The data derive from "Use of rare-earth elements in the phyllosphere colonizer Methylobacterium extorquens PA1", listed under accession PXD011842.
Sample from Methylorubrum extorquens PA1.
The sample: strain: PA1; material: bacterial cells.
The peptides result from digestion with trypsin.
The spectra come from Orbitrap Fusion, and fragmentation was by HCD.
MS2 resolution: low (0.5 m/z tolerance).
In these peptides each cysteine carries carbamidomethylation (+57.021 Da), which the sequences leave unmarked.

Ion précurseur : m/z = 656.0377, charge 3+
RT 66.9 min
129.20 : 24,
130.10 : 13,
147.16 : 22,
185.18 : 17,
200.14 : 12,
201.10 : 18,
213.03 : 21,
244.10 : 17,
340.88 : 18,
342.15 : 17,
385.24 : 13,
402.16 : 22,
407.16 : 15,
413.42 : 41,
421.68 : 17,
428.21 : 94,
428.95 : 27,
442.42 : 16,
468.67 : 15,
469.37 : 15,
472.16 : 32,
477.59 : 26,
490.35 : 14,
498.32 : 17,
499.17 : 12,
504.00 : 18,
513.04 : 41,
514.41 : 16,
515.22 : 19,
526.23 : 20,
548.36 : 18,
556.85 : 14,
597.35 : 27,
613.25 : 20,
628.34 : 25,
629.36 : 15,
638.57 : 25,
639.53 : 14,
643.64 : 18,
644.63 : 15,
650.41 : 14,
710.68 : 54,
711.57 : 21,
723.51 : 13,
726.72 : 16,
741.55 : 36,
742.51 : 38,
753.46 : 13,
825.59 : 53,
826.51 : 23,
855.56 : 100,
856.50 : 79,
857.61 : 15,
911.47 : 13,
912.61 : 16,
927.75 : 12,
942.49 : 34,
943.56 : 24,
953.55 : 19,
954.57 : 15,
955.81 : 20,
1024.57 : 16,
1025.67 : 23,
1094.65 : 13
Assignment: VIRDLLDQASPDQIALAK
Confidence: 0.99
Mods: none | Monoisotopic mass: 1965.0895 Da | Precursor mass error: +0.9 ppm | Protein match: Shikimate kinase (aroK, A0A2N9ASR7) | Stretches of unproven order: V1-I2, R3-L5, P11-Q13, A15-A17
Ions assigned:
147.16  y1
185.18  a2 or b3++
200.14  y2-H2O
201.10  y2-NH3
213.03  b2
385.24  y4-NH3
402.16  y4
413.42  b7++
428.21  y8++
472.16  y9++
477.59  b8++
498.32  y5-NH3 or y10-H2O++
504.00  b9-H2O++
513.04  b9++
515.22  y5
597.35  b5
650.41  parent-H2O+++
710.68  b6
711.57  b6 M+1
726.72  b13++
825.59  b7
826.51  b7 M+1
855.56  y8
942.49  y9
943.56  y9 M+1
953.55  b8
1024.57  b9